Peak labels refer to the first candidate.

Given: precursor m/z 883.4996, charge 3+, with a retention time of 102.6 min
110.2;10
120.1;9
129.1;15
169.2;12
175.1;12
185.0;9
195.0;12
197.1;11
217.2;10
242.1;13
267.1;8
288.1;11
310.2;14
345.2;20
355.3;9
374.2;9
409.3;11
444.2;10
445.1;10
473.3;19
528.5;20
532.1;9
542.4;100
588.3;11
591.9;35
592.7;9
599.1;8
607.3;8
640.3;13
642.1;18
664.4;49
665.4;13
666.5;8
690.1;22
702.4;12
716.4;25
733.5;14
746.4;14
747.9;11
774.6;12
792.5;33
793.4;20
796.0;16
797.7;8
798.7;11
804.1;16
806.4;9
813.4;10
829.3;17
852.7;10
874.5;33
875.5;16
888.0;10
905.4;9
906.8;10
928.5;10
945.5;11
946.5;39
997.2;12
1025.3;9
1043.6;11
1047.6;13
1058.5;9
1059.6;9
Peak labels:
mz,ion
120.1,imm(F)
129.1,y1-H2O
195.0,b2
409.3,b8 2+
542.4,b10 2+
591.9,b11 2+
640.3,b12 2+
690.1,b13 2+
702.4,b7
746.4,b14 2+
796.0,b15 2+
852.7,b16 2+
874.5,y8
875.5,y8 iso1
888.0,b17 2+
928.5,b9-H2O or y9-NH3
945.5,y9
946.5,b9
1058.5,y10
Likeliest peptide: HGPIALIDEHVPVIVIAPSGPLFEK (99%)
Chemical formula: C125H198N30O33
Theoretical neutral mass: 2647.4738 Da
Error: +1.2 ppm
Bonds covered: 12 of 24
Precursor neutral mass: 2647.477 Da

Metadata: Species listed for the study: Rhizobium sp. Leaf68 and Sphingomonas sp. Leaf257. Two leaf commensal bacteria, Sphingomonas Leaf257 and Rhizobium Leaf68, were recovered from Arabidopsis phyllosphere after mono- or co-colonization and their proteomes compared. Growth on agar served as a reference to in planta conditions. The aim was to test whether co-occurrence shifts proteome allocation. The digestion used trypsin. Which instrument and fragmentation? Orbitrap Fusion and HCD. Fragment m/z values are accurate only to about 0.5.